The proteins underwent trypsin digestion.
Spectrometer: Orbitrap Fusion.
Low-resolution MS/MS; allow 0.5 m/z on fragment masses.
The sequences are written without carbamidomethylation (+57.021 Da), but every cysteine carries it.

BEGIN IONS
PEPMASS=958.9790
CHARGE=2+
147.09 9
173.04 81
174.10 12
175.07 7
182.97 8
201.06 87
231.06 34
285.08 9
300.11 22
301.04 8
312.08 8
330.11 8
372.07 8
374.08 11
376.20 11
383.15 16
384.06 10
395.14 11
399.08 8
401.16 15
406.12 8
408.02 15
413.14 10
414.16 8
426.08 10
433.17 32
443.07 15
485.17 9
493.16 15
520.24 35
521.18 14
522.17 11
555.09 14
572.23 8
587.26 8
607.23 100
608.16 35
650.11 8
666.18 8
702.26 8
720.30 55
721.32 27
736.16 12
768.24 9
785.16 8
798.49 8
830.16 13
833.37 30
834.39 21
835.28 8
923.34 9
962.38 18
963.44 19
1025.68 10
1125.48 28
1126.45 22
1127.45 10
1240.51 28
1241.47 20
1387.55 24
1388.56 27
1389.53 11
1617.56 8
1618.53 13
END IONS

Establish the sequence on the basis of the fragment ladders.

The precursor m/z of 958.9790 at charge 2+ translates to a neutral mass of 1915.943 Da.

Take water plus a proton (19.018) as the start and read the y series from the C-terminus:
y1 147.09: +128.07 = K/Q
y 376.20: +229.11 = a gap that may be D + N, or K/Q + T (this step gives no order)
y 433.17: +56.97 = G
y 520.24: +87.07 = S
y 607.23: +86.99 = S
y 720.30: +113.07 = L/I
y 833.37: +113.07 = L/I
y 962.38: +129.01 = E
y 1125.48: +163.10 = Y
y 1240.51: +115.03 = D
y 1387.55: +147.04 = F
y 1617.56: +230.01 = a gap that may be D + D, or E + T, or M + V (this step gives no order)
Last y ion to MH+: 299.39 = a gap that may be L/I + W (this step gives no order)

Series: b; read from: N-terminus; start: a proton (1.007):
b2 201.06: +200.05 = a gap that may be A + E, or L/I + S, or T + V (this step gives no order)
b3 300.11: +99.05 = V
b4 401.16: +101.05 = T

Between the cleavages of b 401.16 and y 1387.55, by the precursor mass: 129.25 = E

The steps fix [200.05]VTEFDYELLSSG[229.11](K/Q), where a mass stands for residues that they leave open. L is written for L/I.

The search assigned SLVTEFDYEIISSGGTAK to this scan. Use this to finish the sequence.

200.05 Da is SL, whose residues add up to 200.116.
229.11 Da is GTA, whose residues add up to 229.106.
Its calculated mass is 1915.941 Da, and the precursor gives 1915.943.

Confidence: near certain
Interpreted peaks: 147.09 = y1, 173.04 = a2, 182.97 = b2-H2O, 201.06 = b2, 300.11 = b3, 376.20 = y4, 383.15 = b4-H2O, 401.16 = b4, 433.17 = y5, 520.24 = y6, 521.18 = y6 13C, 607.23 = y7, 608.16 = y7 13C, 702.26 = y8-H2O, 720.30 = y8, 721.32 = y8 13C, 833.37 = y9, 962.38 = y10, 1125.48 = y11, 1126.45 = y11 13C, 1240.51 = y12, 1241.47 = y12 13C, 1387.55 = y13, 1617.56 = y15